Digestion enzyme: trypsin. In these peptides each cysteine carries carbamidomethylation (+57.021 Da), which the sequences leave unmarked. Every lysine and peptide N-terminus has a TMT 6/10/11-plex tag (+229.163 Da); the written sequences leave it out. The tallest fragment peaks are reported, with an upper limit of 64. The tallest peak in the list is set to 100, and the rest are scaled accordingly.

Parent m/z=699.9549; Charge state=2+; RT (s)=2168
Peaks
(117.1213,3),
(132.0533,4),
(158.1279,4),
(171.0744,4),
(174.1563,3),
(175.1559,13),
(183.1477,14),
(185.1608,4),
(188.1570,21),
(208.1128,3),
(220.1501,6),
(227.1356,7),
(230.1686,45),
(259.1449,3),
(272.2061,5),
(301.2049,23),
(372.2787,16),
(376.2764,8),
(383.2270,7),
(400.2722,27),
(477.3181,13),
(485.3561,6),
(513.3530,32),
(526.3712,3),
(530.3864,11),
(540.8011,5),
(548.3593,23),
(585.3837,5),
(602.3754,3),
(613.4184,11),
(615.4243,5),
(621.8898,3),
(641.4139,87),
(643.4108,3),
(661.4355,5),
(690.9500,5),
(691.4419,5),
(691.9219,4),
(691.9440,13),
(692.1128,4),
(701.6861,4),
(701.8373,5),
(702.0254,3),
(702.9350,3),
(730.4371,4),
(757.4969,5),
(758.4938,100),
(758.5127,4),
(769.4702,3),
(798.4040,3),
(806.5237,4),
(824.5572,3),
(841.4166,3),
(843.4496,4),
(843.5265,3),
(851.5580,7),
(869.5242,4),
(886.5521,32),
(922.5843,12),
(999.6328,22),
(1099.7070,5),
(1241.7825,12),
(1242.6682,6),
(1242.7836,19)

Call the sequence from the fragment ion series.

For precursor m/z 699.9549 and charge 2+: neutral mass 1397.895 Da.

y series | from C-terminus | start H2O + H+ (19.018):
y1 376.2764: +357.2586 = K(+229.16)
y2 477.3181: +101.0417 = T
y3 548.3593: +71.0412 = A
y4 661.4355: +113.0762 = L/I
y5 758.4938: +97.0583 = P
y6 886.5521: +128.0583 = Q
y7 999.6328: +113.0807 = L/I
Going from the last y ion to the whole peptide (MH+): 399.27 = a gap (could be A + V, or G + L/I, after taking off the terminal +229.16, in either order)

The b ions, taken from the N-terminus, build up from a proton (1.007):
b1 301.2049: +300.1976 = A with the terminal +229.16
b2 400.2722: +99.0673 = V
b3 513.3530: +113.0808 = L/I
b4 641.4139: +128.0609 = Q
b6 851.5580: +210.1441 = a gap (could be L/I + P, in either order)
b7 922.5843: +71.0263 = A
From the last b ion to the whole peptide (MH+ - H2O): 458.31 = a gap (could be K(+229.16) + T, in either order)

Matched peptide: AVLQPLATK. Calculated mass: 1397.901 Da. Note that the steps do not separate L from I.

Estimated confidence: very strong, 99%
Peak identities: whole tag (230.1686) | b1 (301.2049) | a2 (372.2787) | y1 (376.2764) | int(PLAT) (383.2270) | b2 (400.2722) | y2 (477.3181) | a3 (485.3561) | b3 (513.3530) | y3 (548.3593) | a4 (613.4184) | b4 (641.4139) | y4 (661.4355) | precursor-H2O++ (690.9500) | precursor-NH3++ (691.4419) | y5 (758.4938) | b6 (851.5580) | y6-NH3 (869.5242) | y6 (886.5521) | b7 (922.5843) | y7 (999.6328)